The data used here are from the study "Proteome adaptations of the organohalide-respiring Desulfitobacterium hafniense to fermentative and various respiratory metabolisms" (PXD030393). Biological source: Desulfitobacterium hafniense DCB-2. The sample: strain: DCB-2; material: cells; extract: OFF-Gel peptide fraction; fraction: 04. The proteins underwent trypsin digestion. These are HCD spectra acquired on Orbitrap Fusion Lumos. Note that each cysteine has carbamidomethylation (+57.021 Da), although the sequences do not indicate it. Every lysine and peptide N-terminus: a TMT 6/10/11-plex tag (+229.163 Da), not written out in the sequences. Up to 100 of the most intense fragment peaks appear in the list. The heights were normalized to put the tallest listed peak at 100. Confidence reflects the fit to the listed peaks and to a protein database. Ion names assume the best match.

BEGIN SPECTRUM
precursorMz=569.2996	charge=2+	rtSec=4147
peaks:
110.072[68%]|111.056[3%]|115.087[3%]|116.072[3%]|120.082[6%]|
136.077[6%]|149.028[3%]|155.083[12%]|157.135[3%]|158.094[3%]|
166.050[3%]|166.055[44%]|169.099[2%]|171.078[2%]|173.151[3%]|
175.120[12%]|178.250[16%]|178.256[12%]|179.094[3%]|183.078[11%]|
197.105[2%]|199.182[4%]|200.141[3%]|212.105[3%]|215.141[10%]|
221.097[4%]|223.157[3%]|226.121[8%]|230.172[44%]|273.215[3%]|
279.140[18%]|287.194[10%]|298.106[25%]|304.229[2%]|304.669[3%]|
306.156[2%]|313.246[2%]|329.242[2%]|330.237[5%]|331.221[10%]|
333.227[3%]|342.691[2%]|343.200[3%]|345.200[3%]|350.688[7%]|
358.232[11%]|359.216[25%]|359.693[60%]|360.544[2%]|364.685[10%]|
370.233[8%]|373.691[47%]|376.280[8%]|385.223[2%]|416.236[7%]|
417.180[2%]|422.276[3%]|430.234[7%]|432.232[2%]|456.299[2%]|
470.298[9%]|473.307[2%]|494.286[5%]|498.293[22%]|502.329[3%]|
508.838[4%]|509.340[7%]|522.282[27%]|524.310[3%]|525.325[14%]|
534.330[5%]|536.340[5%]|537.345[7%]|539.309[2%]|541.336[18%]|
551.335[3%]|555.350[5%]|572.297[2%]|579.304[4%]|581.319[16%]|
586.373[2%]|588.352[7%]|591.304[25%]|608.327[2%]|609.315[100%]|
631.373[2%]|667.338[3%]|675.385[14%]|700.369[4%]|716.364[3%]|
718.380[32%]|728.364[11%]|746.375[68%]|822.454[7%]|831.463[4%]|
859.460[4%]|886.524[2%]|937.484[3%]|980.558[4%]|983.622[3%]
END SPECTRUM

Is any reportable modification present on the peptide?
Yes. To be listed: oxidation on M7.

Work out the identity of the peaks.
166.06 [y1], 279.14 [y2], 359.22 [b1], 522.28 [b2], 609.32 [b3], 746.38 [b4], 373.69 [b4^2], 859.46 [b5], 430.23 [b5^2], 215.14 [y2-CH4SO], 591.30 [b3-H2O], 728.36 [b4-H2O], 364.69 [b4-H2O^2], 331.22 [a1], 494.29 [a2], 581.32 [a3], 718.38 [a4], 831.46 [a5], 110.07 [immonium H], 136.08 [immonium Y], 230.17 [intact tag]

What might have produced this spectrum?
EYSHIIM(+15.99) (confidence 0.98)

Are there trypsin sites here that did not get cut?
Zero missed sites.